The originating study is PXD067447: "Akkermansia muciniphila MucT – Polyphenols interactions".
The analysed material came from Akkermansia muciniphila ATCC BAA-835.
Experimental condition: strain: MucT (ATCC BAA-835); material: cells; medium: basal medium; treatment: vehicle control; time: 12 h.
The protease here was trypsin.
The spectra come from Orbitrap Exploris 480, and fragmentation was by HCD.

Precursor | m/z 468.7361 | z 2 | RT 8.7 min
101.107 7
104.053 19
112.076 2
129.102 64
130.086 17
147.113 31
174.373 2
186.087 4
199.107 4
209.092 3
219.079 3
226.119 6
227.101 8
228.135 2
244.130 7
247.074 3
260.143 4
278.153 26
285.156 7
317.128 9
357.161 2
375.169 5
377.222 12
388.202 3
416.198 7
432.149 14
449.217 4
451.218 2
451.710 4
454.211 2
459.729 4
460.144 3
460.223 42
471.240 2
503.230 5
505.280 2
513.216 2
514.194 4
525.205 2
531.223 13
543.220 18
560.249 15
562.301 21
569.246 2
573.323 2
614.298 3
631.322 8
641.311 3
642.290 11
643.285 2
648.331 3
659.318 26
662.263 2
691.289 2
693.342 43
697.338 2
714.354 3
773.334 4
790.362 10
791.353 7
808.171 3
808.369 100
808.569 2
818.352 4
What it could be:
* KDMGQVMK - high, 99%
Chemical formula: C38H69N11O12S2; Error: +0.8 ppm; Intensity explained: 84%; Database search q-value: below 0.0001; From protein: GatB/YqeY domain protein (Amuc_0067, B2ULC3); Precursor neutral mass: 935.458 Da
Fragment matches:
- 101.107: a1
- 104.053: imm M
- 129.102: y1-H2O
- 130.086: y1-NH3
- 147.113: y1
- 186.087: int GQ
- 219.079: int DM-CO
- 226.119: b2-H2O
- 227.101: b2-NH3
- 228.135: int QV
- 244.130: b2
- 247.074: int DM
- 260.143: y2-H2O
- 278.153: y2
- 285.156: int GQV
- 317.128: int MGQ
- 357.161: b3-H2O
- 375.169: b3
- 377.222: y3
- 416.198: int MGQV
- 459.729: p-H2O^2
- 460.223: p-NH3^2
- 505.280: y4
- 543.220: b5-NH3
- 560.249: b5
- 562.301: y5
- 631.322: a6
- 641.311: b6-H2O
- 642.290: b6-NH3
- 659.318: b6
- 693.342: y6
- 773.334: b7-NH3
- 790.362: b7
- 808.369: y7